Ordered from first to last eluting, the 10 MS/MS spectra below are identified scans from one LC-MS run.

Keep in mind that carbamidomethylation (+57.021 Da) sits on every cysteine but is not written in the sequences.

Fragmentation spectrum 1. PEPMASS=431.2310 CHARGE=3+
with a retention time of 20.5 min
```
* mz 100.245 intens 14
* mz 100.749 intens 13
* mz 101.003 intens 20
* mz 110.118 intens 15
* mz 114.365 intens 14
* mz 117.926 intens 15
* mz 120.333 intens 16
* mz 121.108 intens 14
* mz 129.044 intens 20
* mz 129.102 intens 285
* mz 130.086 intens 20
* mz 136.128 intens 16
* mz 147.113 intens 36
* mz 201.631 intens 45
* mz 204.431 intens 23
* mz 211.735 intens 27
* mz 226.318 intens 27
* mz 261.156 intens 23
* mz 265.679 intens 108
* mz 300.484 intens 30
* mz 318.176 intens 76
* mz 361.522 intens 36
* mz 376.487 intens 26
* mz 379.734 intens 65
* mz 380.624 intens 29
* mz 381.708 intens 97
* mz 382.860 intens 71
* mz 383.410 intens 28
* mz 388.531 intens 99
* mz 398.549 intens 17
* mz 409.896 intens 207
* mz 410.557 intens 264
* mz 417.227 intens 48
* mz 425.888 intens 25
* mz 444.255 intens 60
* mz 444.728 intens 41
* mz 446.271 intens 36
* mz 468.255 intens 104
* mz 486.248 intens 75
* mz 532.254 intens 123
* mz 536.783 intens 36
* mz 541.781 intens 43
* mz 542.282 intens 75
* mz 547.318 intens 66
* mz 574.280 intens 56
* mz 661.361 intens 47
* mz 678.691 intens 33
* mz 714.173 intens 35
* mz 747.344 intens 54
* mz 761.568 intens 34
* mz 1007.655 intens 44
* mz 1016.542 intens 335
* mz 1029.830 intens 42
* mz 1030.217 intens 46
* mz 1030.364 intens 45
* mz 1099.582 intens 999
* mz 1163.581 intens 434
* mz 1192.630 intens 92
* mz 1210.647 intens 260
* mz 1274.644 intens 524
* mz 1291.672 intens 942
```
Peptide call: KM(ox)EEVEARRK
Reliability: 99%
Chemical formula: C52H94N18O18S
Share of listed intensity explained: 55%
Protein's organism: Homo sapiens
Interpreted peaks:
129.102: y1-H2O+
130.086: y1-NH3+
147.113: y1+
265.679: y4++
379.734: y6++
388.531: y9+++
409.896: precursor-CH4SO+++
444.255: y7++
1016.542: y8+
1099.582: y9-CH4SO+
1163.581: y9+
1291.672: precursor+
Probably mixed in: RLM(ox)DTNTKGNK (3+), giving y2+ 261.156, y3+ 318.176, b3+ 417.227, y4+ 446.271, b4+ 532.254, y5+ 547.318, y6+ 661.361, b6+ 747.344

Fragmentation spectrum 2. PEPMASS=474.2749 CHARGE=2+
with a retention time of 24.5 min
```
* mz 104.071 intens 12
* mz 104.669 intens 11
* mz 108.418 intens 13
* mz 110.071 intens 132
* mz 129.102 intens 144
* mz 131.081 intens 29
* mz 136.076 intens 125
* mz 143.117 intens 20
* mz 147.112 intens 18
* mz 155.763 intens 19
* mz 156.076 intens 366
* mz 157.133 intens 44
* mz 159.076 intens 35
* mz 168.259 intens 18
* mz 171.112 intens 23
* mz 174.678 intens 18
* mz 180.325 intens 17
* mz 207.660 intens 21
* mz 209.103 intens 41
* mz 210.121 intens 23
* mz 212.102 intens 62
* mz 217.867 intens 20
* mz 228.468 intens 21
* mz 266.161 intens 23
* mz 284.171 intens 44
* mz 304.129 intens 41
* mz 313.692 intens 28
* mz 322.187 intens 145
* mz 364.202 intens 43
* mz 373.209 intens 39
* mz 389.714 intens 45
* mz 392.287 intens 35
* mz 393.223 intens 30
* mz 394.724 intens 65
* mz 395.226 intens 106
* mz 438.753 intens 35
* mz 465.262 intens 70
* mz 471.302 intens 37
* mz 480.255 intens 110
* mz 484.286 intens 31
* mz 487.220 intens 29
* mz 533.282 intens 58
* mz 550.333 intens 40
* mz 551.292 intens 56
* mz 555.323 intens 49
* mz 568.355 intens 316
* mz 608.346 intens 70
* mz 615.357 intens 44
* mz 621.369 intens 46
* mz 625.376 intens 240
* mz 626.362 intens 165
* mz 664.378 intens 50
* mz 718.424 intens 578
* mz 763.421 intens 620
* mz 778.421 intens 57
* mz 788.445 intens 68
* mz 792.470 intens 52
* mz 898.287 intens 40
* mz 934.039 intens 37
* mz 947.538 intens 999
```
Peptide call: ALHASALKH
Reliability: 99%
Chemical formula: C42H70N14O11
Share of listed intensity explained: 53%
Protein's organism: Homo sapiens
Interpreted peaks:
110.071: immonium H
156.076: y1+
157.133: a2+
266.161: y2-H2O+
284.171: y2+
322.187: b3+
373.209: y7-H2O++
393.223: b4+
438.753: y8++
480.255: b5+
533.282: b6-H2O+
551.292: b6+
555.323: y5+
608.346: y6-H2O+
626.362: y6+
664.378: b7+
763.421: y7+
792.470: b8+
947.538: precursor+
Probably mixed in: GTYGPPAKR (2+), giving b2+ 159.076, y4+ 471.302, y5+ 568.355, y6+ 625.376, y7+ 788.445

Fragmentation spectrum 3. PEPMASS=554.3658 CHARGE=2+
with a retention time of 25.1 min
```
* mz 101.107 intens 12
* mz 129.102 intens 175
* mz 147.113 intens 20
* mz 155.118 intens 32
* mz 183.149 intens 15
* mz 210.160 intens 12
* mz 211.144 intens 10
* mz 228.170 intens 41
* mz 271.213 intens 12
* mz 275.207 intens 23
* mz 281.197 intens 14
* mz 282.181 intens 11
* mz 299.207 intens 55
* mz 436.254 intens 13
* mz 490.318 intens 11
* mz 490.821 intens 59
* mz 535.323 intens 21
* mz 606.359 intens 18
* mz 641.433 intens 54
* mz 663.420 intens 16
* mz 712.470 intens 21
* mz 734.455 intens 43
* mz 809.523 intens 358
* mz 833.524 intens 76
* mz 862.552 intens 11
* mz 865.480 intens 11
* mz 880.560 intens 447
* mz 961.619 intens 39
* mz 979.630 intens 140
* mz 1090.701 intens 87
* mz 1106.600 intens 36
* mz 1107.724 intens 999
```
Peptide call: KVAPAPAVVKK
Reliability: 99%
Chemical formula: C52H94N14O12
Share of listed intensity explained: 90%
Protein's organism: Homo sapiens
Interpreted peaks:
101.107: a1+
129.102: y1-H2O+
147.113: y1+
210.160: b2-H2O+
211.144: b2-NH3+
228.170: b2+
271.213: a3+
275.207: y2+
281.197: b3-H2O+
282.181: b3-NH3+
299.207: b3+
436.254: internal-PAPAV
490.318: y10++
535.323: internal-PAPAVV
641.433: y6+
712.470: y7+
734.455: b8+
809.523: y8+
833.524: b9+
880.560: y9+
961.619: b10+
979.630: y10+
1107.724: precursor+

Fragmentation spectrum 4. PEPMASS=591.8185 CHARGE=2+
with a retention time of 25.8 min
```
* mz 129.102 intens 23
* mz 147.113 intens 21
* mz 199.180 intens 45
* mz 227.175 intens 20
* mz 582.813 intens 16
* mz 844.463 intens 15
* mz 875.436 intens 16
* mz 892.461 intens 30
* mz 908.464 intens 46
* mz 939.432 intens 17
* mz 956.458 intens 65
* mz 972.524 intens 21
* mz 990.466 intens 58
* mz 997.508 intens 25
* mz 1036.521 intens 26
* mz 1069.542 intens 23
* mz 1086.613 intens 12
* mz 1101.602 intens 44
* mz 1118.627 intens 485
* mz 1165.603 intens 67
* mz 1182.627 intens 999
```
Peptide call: IIYRM(ox)TNQK
Reliability: 90%
Chemical formula: C51H87N15O15S
Share of listed intensity explained: 66%
Protein's organism: Homo sapiens
Interpreted peaks:
129.102: y1-H2O+
147.113: y1+
199.180: a2+
227.175: b2+
582.813: precursor-H2O++
844.463: b7-CH4SO+
892.461: y7-CH4SO+
908.464: b7+
939.432: y7-NH3+
956.458: y7+
972.524: b8-CH4SO+
1036.521: b8+
1069.542: y8+
1182.627: precursor+

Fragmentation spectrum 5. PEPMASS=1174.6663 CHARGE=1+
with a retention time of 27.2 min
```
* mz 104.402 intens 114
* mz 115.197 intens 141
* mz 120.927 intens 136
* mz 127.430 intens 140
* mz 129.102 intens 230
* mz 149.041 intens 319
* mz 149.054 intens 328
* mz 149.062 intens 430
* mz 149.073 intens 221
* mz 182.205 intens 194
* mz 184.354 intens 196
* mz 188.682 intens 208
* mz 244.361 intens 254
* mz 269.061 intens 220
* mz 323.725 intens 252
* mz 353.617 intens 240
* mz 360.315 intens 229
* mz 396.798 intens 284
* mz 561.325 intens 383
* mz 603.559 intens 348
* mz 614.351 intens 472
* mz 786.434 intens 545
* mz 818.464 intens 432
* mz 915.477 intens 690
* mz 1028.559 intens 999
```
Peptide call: KIDEKTAELK
Reliability: 99%
Chemical formula: C51H91N13O18
Share of listed intensity explained: 47%
Protein's organism: Homo sapiens
Interpreted peaks:
129.102: y1-H2O+
561.325: y5+
614.351: b5+
786.434: b7+
818.464: y7+
915.477: b8+
1028.559: b9+

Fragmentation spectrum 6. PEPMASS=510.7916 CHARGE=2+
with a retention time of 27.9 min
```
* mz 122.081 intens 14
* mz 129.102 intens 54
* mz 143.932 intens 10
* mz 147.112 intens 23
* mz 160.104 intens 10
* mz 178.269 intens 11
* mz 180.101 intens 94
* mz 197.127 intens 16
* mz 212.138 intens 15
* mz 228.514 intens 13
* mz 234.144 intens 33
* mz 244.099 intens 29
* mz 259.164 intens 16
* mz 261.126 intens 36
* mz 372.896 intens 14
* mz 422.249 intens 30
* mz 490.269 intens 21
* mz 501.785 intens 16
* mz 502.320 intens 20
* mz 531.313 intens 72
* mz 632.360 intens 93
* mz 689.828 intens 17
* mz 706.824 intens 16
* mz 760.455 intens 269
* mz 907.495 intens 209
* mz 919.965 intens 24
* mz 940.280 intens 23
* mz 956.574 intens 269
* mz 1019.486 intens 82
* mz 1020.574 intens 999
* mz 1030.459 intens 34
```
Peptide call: LM(ox)KTPSISK
Reliability: 99%
Chemical formula: C44H81N11O14S
Share of listed intensity explained: 71%
Protein's organism: Homo sapiens
Interpreted peaks:
129.102: y1-H2O+
147.112: y1+
197.127: b2-CH4SO+
234.144: y2+
261.126: b2+
490.269: b4+
501.785: precursor-H2O++
531.313: y5+
632.360: y6+
760.455: y7+
907.495: y8+
1020.574: precursor+

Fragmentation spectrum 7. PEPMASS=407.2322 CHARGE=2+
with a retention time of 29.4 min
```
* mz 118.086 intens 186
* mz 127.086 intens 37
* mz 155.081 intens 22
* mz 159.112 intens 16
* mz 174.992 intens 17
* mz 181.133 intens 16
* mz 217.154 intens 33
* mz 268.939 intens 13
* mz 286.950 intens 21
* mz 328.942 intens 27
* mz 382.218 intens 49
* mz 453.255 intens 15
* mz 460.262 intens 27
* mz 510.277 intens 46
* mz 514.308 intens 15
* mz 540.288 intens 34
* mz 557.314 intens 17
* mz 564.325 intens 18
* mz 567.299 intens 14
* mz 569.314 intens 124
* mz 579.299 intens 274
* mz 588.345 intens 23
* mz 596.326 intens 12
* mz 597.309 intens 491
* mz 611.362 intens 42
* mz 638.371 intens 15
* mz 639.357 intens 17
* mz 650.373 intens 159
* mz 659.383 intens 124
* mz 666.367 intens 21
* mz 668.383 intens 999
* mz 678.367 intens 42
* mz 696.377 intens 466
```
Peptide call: GPARAGSVV
Reliability: 99%
Chemical formula: C34H60N12O11
Share of listed intensity explained: 86%
Protein's organism: Homo sapiens
Interpreted peaks:
118.086: y1+
127.086: a2+
155.081: b2+
217.154: y2+
382.218: b4+
453.255: b5+
510.277: b6+
540.288: internal-PARAGS
569.314: a7+
579.299: b7-H2O+
588.345: y6+
597.309: b7+
659.383: y7+
668.383: a8+
678.367: b8-H2O+
696.377: b8+

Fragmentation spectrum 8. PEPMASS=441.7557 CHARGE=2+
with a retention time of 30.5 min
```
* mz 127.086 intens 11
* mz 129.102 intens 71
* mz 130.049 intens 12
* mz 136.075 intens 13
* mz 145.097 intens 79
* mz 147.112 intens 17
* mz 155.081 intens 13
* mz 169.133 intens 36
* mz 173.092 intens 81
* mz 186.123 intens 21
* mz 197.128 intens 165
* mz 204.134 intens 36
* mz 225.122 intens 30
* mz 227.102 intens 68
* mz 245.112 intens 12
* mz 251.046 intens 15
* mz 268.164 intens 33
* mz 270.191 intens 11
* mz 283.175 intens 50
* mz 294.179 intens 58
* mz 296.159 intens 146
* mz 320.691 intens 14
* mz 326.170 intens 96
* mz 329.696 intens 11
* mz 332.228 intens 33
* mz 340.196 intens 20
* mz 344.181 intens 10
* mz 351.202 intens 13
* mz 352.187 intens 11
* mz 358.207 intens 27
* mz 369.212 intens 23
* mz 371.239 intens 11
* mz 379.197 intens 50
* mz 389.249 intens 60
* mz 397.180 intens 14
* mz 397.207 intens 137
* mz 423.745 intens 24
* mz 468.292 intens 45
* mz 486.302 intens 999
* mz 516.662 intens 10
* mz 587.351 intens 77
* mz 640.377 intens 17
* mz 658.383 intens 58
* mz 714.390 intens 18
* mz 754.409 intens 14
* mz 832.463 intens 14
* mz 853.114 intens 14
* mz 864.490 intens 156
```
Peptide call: (pyro)-QIATPGKGK
Reliability: 99%
Chemical formula: C39H67N11O12
Share of listed intensity explained: 79%
Protein's organism: Homo sapiens
Interpreted peaks:
127.086: internal-PG-CO
129.102: y1-H2O+
145.097: internal-AT-CO
147.112: y1+
155.081: internal-PG
173.092: internal-AT
186.123: y2-H2O+
197.128: a2+
204.134: y2+
225.122: b2+
268.164: a3+
283.175: internal-PGK
294.179: y6++
296.159: b3+
320.691: y7-H2O++
329.696: y7++
332.228: y3+
340.196: internal-PGKG
369.212: a4+
371.239: y4-H2O+
379.197: b4-H2O+
389.249: y4+
397.207: b4+
486.302: y5+
587.351: y6+
640.377: y7-H2O+
658.383: y7+

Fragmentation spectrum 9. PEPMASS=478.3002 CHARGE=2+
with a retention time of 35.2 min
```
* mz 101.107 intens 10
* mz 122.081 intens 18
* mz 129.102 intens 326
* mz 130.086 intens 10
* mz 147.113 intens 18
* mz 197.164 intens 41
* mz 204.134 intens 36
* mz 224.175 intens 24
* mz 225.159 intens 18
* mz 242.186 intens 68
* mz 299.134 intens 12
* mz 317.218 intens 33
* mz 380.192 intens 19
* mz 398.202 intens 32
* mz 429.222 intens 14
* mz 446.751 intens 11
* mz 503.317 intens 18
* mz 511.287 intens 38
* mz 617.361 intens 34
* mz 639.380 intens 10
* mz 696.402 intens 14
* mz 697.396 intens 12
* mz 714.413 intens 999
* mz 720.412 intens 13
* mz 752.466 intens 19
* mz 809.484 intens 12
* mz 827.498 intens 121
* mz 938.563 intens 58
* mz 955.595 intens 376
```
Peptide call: KLPNSVLGK
Reliability: 99%
Chemical formula: C43H78N12O12
Share of listed intensity explained: 92%
Interpreted peaks:
101.107: a1+
129.102: y1-H2O+
130.086: y1-NH3+
147.113: y1+
204.134: y2+
224.175: b2-H2O+
225.159: b2-NH3+
242.186: b2+
299.134: internal-PNS
317.218: y3+
398.202: internal-PNSV
503.317: y5+
511.287: internal-PNSVL
617.361: y6+
639.380: b6+
696.402: y7-H2O+
714.413: y7+
752.466: b7+
809.484: b8+
827.498: y8+
955.595: precursor+

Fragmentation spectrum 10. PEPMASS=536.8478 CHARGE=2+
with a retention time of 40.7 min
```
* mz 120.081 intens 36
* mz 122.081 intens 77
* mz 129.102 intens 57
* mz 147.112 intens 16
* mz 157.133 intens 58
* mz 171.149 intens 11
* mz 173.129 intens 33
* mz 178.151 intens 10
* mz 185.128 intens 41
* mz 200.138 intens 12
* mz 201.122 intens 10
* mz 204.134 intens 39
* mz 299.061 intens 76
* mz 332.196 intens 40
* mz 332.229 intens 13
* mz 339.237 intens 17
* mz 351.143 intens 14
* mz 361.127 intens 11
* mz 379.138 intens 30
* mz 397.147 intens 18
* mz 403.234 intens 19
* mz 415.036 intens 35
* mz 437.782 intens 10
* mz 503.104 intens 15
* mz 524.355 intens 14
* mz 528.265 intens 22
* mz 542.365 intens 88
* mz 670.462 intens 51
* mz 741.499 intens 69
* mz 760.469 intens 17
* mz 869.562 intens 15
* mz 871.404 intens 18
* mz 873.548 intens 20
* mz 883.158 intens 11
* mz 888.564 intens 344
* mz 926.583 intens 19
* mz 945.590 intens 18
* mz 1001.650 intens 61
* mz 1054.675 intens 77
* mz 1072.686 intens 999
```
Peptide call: ALFAKPLKGK
Reliability: 99%
Chemical formula: C52H89N13O11
Share of listed intensity explained: 78%
Protein's organism: Homo sapiens
Interpreted peaks:
120.081: immonium F
129.102: y1-H2O+
147.112: y1+
157.133: a2+
185.128: b2+
204.134: y2+
332.196: b3+
332.229: y3+
339.237: internal-KPL
403.234: b4+
542.365: y5+
670.462: y6+
741.499: y7+
869.562: b8+
888.564: y8+
926.583: b9+
1001.650: y9+
1072.686: precursor+

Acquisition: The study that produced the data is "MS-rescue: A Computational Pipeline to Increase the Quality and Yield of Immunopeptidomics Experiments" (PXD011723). This one is from Homo sapiens. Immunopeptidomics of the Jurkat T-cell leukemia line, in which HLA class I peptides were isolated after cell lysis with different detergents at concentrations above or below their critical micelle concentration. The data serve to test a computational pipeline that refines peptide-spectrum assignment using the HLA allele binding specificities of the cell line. Experimental condition: strain: Jurkat; material: cells; health: T-cell acute lymphoblastic leukemia; treatment: lysis with sodium deoxycholate; dose: 0.25% (w/v); extract: HLA class I immunoprecipitation (W6/32); fraction: pooled even fractions. Measurement was carried out with no protease digestion. MS instrument: Orbitrap Fusion Lumos.